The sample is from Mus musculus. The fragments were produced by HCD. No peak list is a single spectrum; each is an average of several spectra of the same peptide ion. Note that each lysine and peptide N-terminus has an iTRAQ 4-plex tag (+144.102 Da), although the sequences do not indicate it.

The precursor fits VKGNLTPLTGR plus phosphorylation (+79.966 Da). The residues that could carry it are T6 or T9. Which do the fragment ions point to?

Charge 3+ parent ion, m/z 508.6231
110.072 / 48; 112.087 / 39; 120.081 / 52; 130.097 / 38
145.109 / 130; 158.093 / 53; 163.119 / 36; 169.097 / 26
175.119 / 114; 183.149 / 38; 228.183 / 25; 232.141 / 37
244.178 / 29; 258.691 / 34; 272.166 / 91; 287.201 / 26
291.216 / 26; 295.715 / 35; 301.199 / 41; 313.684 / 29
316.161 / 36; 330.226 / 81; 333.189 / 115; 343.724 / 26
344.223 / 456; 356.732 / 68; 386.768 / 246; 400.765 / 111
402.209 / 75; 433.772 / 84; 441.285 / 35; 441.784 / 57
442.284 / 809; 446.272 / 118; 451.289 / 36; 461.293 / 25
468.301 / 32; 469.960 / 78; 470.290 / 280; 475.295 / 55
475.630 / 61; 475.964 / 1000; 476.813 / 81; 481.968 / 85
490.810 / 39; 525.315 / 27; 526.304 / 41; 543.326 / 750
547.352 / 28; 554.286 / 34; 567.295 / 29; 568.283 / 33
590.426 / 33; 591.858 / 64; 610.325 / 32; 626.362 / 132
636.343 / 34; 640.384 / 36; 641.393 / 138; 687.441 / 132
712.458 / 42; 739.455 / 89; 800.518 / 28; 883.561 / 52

The site of modification is T6; the peptide is VKGNLT(+79.97)PLTGR. The site that agrees with y3 at 333.189, y4 at 446.272 and y5 at 543.326 is T6 and not T9.

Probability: 0.99
Fragment annotation: y1 = 175.119; y2 = 232.141; y3 = 333.189; y4 = 446.272; y5 = 543.326; y5^2 = 272.166; b1 = 244.178; b2^2 = 258.691; b3^2 = 287.201; b4 = 687.441; b4^2 = 344.223; b5 = 800.518; b5^2 = 400.765; y1-17 = 158.093; y3-17 = 316.161; y5-18 = 525.315; y5-17 = 526.304; y6-98 = 626.362; y6-98^2 = 313.684; y10-98^2 = 591.858; b6-98 = 883.561; b6-98^2 = 442.284; b7-98^2 = 490.810; b8-98^2 = 547.352; precursor-98^3 = 475.964; internal-KG = 330.226; immonium R-17 = 112.087; whole tag = 145.109